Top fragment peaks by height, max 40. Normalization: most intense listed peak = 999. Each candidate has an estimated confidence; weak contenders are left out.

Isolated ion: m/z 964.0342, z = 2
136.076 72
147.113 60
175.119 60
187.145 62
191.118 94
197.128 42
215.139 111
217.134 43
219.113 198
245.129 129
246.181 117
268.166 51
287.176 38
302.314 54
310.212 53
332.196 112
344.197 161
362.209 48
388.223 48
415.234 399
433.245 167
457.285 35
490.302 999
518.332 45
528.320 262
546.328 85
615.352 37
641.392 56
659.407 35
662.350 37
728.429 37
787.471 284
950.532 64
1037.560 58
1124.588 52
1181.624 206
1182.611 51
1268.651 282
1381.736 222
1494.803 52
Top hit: AFLTILSGSSYPSIPFVK
Match confidence: very high
Competing matches: none
Modifications: none
Elemental formula: C93H143N19O25
Monoisotopic mass: 1926.0503 Da
Precursor error: +1.9 ppm
Share of listed intensity explained: 89%
Bond coverage: 13 of 17
Neutral mass: 1926.054 Da
Explained peaks:
490.302 → y4
415.234 → b4-H2O
787.471 → y7
1268.651 → y12
528.320 → b5-H2O
1381.736 → y13
1181.624 → y11
219.113 → b2
433.245 → b4
344.197 → internal-PFV
245.129 → internal-PF
246.181 → y2
332.196 → b3
215.139 → internal-LT
191.118 → a2
546.328 → b5
136.076 → immonium Y
950.532 → y8
187.145 → internal-LT-CO
147.113 → y1
1037.560 → y9
1124.588 → y10
362.209 → internal-FLT
518.332 → a5
217.134 → internal-PF-CO
197.128 → internal-LT-H2O
728.429 → b7-H2O
659.407 → b6

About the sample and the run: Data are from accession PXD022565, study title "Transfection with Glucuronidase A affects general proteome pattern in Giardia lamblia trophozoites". This sample is of Giardia duodenalis assemblage B origin. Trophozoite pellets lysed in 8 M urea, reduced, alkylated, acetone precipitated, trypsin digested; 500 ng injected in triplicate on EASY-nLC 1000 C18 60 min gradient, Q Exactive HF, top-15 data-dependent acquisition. The proteins had been digested by trypsin. Precursors were fragmented using HCD; instrument: Q Exactive HF.